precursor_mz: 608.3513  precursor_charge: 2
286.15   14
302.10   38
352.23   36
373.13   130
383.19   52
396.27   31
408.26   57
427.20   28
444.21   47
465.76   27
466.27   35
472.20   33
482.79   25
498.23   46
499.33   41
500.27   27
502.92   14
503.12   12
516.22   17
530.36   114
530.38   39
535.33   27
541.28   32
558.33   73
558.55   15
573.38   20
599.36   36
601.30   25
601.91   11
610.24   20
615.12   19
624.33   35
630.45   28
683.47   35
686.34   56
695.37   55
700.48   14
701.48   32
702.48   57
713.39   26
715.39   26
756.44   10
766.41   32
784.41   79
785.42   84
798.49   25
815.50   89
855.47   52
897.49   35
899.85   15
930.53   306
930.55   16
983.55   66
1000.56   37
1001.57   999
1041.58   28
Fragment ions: y_5 at 530.36; y_7 at 700.48; y_8 at 815.50; y_8(2+) at 408.26; y_9 at 930.53; y_10 at 1001.57; b_5 at 516.22; b_7 at 686.34; y_10-18 at 983.55; b_4-18 at 383.19; b_5-18 at 498.23; parent-18(2+) at 599.36; int. ADD at 302.10; int. ADDA at 373.13
Candidate sequences:
#1 TIADDAVKLAAK	90%
Formula: C53H94N14O18; Theoretical neutral mass: 1214.6871 Da; Matched intensity: 60%; Cleavages seen: 5 of 11; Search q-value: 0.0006; Protein match: Acetyl-coenzyme A synthetase (CHLRE_07g353450v5, A8JFR9); Precursor neutral mass: 1214.688 Da; Order not fixed by the main ion series: T1-I2, A6-V7, K8-K12

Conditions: The sample was obtained from Chlamydomonas reinhardtii. The sample: material: purified mitochondria; extract: immunoprecipitation eluate. Protein digestion was performed with trypsin. The experiment used Q Exactive as its mass spectrometer.